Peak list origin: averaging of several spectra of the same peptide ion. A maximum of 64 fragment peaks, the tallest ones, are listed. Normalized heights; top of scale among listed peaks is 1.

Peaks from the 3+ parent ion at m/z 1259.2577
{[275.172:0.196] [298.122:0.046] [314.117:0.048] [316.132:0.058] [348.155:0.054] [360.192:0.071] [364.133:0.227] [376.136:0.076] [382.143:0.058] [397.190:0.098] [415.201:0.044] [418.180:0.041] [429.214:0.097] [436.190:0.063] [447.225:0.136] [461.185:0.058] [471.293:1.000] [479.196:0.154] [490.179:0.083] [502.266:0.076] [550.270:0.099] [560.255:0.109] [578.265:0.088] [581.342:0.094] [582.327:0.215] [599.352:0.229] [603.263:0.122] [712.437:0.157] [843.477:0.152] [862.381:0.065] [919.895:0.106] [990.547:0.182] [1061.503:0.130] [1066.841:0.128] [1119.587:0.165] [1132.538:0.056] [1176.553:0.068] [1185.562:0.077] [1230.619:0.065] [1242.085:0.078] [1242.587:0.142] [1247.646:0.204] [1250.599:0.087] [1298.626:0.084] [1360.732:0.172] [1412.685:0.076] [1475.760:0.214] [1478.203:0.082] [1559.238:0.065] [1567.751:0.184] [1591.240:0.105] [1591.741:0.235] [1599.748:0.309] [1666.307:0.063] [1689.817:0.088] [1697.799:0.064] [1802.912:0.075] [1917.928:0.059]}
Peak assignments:
y3 +GAK: 275.172
y5 +PV: 471.293
y6 +Q: 599.352
y7 +I: 712.437
y8 +M: 843.477
y9 +F: 990.547
y10 +E: 1119.587
y11 +Q: 1247.646
y12 +I: 1360.732
y13 +D: 1475.760
y16 +NNV: 1802.912
y17 +D: 1917.928
y23++: 1242.085
y24++ +I: 1298.626
y29++: 1599.748
b3 +YSM: 382.143
b4 +P: 479.196
b5 +V: 578.265
y6-NH3: 582.327
y11-NH3: 1230.619
y22-NH3++: 1176.553
y29-CH4SO++: 1567.751
y29-NH3++: 1591.240
b3-H2O: 364.133
b4-H2O: 461.185
b5-H2O: 560.255
a5: 550.270
internal SMP-H2O: 298.122
internal SMP: 316.132
internal PMM[+15.9949]: 376.136
internal SMPV: 415.201
internal PMM[+15.9949]N: 490.179
internal PMM[+15.9949]NI: 603.263
y23++ isotope: 1242.587
y29-NH3++ isotope: 1591.741
Candidates, best first:
* YSMPVPMM[+15.9949]NIINGGEHADNNVDIQEFMIQPVGAK | tentative, 55%
* YSMPVPM[+15.9949]MNIINGGEHADNNVDIQEFMIQPVGAK | tentative, 45%
The peaks do not settle the modification site.
Species: Escherichia coli

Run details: Origin (species): Escherichia coli. Fragment ions were generated by HCD.